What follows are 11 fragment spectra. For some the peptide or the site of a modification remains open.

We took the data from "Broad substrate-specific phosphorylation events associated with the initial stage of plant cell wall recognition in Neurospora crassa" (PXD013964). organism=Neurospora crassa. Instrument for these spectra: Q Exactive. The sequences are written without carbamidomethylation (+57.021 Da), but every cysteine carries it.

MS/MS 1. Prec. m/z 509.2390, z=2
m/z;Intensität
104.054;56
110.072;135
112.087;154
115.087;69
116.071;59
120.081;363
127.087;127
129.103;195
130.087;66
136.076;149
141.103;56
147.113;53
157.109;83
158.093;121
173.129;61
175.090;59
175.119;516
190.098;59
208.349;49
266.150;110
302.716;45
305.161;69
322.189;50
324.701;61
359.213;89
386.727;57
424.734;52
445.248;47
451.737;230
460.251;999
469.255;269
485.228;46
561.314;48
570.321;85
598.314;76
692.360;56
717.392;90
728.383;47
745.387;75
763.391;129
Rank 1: RAMS[Phospho]GIFR 99%
Cleavages seen: 2 of 7
Fragment annotation: imm(M) (104.05) | imm(R-NH3) (112.09) | imm(F) (120.08) | y1-H2O (157.11) | y1-NH3 (158.09) | y1 (175.12) | y2-NH3 (305.16) | y2 (322.19) | p-H3PO4^2 (460.25) | b5-H3PO4 (485.23) | y5-H3PO4 (561.31) | b6-H3PO4 (598.31) | y6-H3PO4 (692.36) | b7-H3PO4 (745.39) | y7-H3PO4 (763.39)

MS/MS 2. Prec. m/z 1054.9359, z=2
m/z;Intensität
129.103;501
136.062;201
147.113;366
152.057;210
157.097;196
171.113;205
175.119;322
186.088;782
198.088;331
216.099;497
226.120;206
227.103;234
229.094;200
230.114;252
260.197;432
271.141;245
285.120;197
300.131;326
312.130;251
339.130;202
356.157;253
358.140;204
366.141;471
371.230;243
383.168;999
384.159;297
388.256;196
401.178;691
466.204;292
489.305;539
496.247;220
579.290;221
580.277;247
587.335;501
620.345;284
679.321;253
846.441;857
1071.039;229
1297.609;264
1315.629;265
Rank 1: unidentified

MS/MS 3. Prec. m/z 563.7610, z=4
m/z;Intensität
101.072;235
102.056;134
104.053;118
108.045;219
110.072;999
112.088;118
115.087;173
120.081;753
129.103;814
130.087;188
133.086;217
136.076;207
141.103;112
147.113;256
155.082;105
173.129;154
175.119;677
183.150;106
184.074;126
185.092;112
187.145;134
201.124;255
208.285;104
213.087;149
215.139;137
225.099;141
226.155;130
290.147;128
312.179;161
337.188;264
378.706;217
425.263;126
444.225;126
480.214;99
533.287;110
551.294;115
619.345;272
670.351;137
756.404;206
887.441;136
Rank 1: no confident match

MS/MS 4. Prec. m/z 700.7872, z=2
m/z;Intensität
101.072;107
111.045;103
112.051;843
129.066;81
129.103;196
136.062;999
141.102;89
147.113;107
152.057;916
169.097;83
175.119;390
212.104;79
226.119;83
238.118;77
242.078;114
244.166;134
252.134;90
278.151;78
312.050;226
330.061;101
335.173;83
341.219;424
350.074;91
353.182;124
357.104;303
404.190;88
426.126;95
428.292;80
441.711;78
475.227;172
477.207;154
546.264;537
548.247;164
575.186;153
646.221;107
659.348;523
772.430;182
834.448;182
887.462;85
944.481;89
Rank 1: SSS[Phospho]DGDIIAANDR 45%; alternatively S[Phospho]SSDGDIIAANDR 25%; alternatively SS[Phospho]SDGDIIAANDR 25%
These differ only in where the modification sits.
Fragment annotation for the leading candidate: y1 (175.12) | y3 (404.19) | y4 (475.23) | y5 (546.26) | y6 (659.35) | y7 (772.43) | y8 (887.46) | y9 (944.48)

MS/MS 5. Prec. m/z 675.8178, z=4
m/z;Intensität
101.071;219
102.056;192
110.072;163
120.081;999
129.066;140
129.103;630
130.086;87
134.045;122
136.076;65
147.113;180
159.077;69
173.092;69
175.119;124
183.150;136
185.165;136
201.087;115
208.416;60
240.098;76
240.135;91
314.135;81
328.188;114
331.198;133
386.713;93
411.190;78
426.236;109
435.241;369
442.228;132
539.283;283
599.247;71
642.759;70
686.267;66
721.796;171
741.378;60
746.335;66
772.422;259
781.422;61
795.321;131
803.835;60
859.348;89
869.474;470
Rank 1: not identified

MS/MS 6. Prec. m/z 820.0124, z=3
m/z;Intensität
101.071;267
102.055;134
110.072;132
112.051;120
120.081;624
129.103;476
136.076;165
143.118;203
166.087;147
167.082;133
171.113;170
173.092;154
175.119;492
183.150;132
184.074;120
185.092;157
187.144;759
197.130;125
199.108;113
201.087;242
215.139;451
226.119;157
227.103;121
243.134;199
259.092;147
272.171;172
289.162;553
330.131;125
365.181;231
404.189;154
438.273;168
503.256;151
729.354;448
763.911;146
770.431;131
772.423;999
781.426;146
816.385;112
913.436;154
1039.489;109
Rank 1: not identified

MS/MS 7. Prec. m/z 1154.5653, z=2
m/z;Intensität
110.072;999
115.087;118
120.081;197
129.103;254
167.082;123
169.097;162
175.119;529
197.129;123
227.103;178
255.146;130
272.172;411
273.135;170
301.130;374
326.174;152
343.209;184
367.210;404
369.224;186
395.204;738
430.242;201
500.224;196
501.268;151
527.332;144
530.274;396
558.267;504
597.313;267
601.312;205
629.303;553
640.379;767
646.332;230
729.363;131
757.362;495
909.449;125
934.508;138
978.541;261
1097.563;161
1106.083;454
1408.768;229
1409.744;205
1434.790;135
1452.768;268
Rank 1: not identified

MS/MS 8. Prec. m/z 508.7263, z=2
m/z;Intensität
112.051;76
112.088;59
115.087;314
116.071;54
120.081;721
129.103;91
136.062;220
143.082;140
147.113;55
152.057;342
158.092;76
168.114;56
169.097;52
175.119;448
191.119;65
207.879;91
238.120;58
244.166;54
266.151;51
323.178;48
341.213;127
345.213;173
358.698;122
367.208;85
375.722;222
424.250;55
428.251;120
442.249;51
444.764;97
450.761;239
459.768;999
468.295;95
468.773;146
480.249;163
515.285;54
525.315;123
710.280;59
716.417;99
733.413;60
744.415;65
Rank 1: AAFNST[Phospho]PTK 90%; alternatively AAFNS[Phospho]TPTK 10%
These differ only in where the modification sits.
Cleavages seen: 3 of 8
Fragment annotation for the leading candidate: a2 (115.09) | imm(F) (120.08) | y1-H2O (129.10) | b2 (143.08) | y1 (147.11) | y3 (345.21) | y4-H3PO4 (428.25) | y5-H3PO4 (515.29) | y6-NH3 (710.28)

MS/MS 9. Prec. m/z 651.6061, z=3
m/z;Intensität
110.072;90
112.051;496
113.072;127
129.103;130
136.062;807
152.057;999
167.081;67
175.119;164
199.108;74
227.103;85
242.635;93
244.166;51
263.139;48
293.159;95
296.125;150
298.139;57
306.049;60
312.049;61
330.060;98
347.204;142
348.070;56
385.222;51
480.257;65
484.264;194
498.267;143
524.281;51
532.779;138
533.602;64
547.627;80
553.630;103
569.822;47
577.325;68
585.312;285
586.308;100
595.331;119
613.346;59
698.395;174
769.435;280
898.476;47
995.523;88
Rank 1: AS[Phospho]TRS[Phospho]KS[Phospho]PEALTHATR 45%; alternatively AS[Phospho]T[Phospho]RSKS[Phospho]PEALTHATR 25%; alternatively AST[Phospho]RS[Phospho]KS[Phospho]PEALTHATR 25%
These differ only in where the modification sits.
Fragment annotation for the leading candidate: imm(H) (110.07) | y1 (175.12) | y4^2 (242.64) | y5^2 (293.16) | internal-PEA (298.14) | y3 (347.20) | y7^2 (385.22) | y4 (484.26) | y9^2 (498.27) | y10-H3PO4^2 (532.78) | y5 (585.31) | y5+i (586.31) | y6 (698.40) | y7 (769.44) | y8 (898.48) | y9 (995.52)

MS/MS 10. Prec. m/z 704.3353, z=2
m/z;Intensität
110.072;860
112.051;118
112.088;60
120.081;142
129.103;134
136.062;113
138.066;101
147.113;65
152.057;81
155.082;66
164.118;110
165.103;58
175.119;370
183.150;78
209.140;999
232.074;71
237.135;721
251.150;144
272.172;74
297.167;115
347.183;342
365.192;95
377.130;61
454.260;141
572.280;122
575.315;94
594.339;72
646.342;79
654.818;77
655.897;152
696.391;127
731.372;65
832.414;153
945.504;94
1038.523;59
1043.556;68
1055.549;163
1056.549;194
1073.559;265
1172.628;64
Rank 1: HVQITS[Phospho]SGTLER 45%; alternatively HVQITSS[Phospho]GTLER 40%; alternatively HVQIT[Phospho]SSGTLER 10%
These differ only in where the modification sits.
Fragment annotation for the leading candidate: imm(H) (110.07) | imm(R-NH3) (112.09) | y1 (175.12) | a2 (209.14) | b2 (237.14) | b3-H2O (347.18) | b3 (365.19) | y5 (575.32) | y7-H3PO4 (731.37) | y8-H3PO4 (832.41) | y9-H3PO4 (945.50) | y10-H3PO4 (1073.56) | y11-H3PO4 (1172.63)

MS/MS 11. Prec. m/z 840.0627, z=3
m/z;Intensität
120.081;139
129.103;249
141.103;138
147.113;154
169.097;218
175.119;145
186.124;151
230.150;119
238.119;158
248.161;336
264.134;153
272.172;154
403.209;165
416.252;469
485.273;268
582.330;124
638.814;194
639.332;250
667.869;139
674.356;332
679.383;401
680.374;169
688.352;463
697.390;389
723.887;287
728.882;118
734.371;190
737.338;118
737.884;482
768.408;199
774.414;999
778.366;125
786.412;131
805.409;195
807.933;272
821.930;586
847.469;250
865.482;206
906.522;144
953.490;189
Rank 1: unassigned